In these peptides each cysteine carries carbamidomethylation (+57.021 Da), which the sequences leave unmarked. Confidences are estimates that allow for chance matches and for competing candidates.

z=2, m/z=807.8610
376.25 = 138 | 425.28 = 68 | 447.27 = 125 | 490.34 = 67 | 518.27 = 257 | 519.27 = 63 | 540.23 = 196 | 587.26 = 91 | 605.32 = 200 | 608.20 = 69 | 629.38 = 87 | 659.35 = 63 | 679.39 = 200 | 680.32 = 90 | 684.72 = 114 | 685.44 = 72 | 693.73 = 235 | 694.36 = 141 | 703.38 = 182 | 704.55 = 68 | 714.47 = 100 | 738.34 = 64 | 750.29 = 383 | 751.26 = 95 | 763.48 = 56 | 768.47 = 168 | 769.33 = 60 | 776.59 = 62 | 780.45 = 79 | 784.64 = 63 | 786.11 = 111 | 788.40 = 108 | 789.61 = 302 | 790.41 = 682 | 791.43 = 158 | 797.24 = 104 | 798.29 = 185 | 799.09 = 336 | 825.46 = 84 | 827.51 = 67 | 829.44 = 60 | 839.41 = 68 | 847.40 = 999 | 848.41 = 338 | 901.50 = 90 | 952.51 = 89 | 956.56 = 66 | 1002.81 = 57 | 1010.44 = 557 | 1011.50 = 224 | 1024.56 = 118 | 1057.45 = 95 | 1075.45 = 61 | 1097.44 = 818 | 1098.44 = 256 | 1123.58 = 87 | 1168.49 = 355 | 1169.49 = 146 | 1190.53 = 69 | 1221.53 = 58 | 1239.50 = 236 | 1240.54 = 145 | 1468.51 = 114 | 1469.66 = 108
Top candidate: DLFAASYGSYDFMK (99%)
Formula: C75H103N15O23S | Theoretical neutral mass: 1613.7072 Da | Share of listed intensity explained: 74%
Fragment matches: 376.25 -> b3, 425.28 -> y3, 447.27 -> b4, 490.34 -> a5, 518.27 -> b5, 519.27 -> b5 M+1, 540.23 -> y4, 587.26 -> b6-H2O, 605.32 -> b6, 693.73 -> y12^2+, 703.38 -> y5, 704.55 -> y5 M+1, 750.29 -> y13^2+ or b7-H2O, 768.47 -> b7, 769.33 -> b7 M+1, 790.41 -> y6, 791.43 -> y6 M+1, 799.09 -> precursor-H2O^2+, 825.46 -> b8, 829.44 -> y7-H2O, 847.40 -> y7, 848.41 -> y7 M+1, 1010.44 -> y8, 1011.50 -> y8 M+1, 1057.45 -> b10-H2O, 1075.45 -> b10, 1097.44 -> y9, 1098.44 -> y9 M+1, 1168.49 -> y10, 1169.49 -> y10 M+1, 1190.53 -> b11, 1221.53 -> y11-H2O, 1239.50 -> y11, 1240.54 -> y11 M+1, 1468.51 -> b13, 1469.66 -> b13 M+1

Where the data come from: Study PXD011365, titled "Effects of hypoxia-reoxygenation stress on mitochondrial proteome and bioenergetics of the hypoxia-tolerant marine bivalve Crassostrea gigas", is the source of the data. Organism of origin: Magallana gigas. Sample details: material: gill mitochondria; extract: phosphoprotein-enriched mitochondrial proteins. The protein sample was treated with trypsin for digestion. The fragment scans are low resolution (about ±0.5 m/z).